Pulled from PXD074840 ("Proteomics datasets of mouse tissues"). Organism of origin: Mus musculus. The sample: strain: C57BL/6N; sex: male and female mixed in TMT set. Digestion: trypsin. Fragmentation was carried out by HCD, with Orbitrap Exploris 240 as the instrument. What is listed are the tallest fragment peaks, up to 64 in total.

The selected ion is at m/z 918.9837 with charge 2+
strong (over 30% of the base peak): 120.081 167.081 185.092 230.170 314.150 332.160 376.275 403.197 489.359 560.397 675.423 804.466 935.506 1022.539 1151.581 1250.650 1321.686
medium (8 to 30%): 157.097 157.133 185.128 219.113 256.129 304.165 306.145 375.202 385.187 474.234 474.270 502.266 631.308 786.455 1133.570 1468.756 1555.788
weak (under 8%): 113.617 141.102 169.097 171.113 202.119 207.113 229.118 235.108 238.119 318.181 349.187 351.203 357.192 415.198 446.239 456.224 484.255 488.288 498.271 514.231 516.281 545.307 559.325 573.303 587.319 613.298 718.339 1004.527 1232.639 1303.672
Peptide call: IAPSFAVESMEDALK[+229.1629], 99%
Precursor mass error: -0.7 ppm; Explained intensity: 90%; Bond coverage: 13 of 14; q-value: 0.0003; Protein match: Carbamoyl-phosphate synthase [ammonia], mitochondrial (Cps1, Q8C196); Protein's organism: Mus musculus; Neutral mass: 1835.953 Da; Residues the ladder does not order: I1-A2
Ion assignments:
| m/z | ion |
|---|---|
| 120.081 | immonium F |
| 141.102 | internal AP-28 |
| 157.097 | internal PS-28 |
| 157.133 | a2 |
| 167.081 | internal PS-18 |
| 169.097 | internal AP |
| 171.113 | internal AV |
| 185.092 | internal PS |
| 185.128 | b2 |
| 207.113 | internal SF-28 |
| 219.113 | internal FA |
| 229.118 | internal VE |
| 230.170 | intact tag |
| 235.108 | internal SF |
| 238.119 | internal APS-18 |
| 256.129 | internal APS |
| 306.145 | internal SFA |
| 314.150 | internal PSF-18 |
| 318.181 | internal FAV |
| 332.160 | internal PSF |
| 351.203 | b4-18 |
| 376.275 | y1 |
| 403.197 | internal APSF |
| 488.288 | a5 |
| 489.359 | y2 |
| 498.271 | b5-18 |
| 502.266 | internal PSFAV |
| 516.281 | b5 |
| 559.325 | a6 |
| 560.397 | y3 |
| 587.319 | b6 |
| 631.308 | internal PSFAVE |
| 675.423 | y4 |
| 786.455 | y5-18 |
| 804.466 | y5 |
| 935.506 | y6 |
| 1004.527 | y7-18 |
| 1022.539 | y7 |
| 1133.570 | y8-18 |
| 1151.581 | y8 |
| 1232.639 | y9-18 |
| 1250.650 | y9 |
| 1303.672 | y10-18 |
| 1321.686 | y10 |
| 1468.756 | y11 |
| 1555.788 | y12 |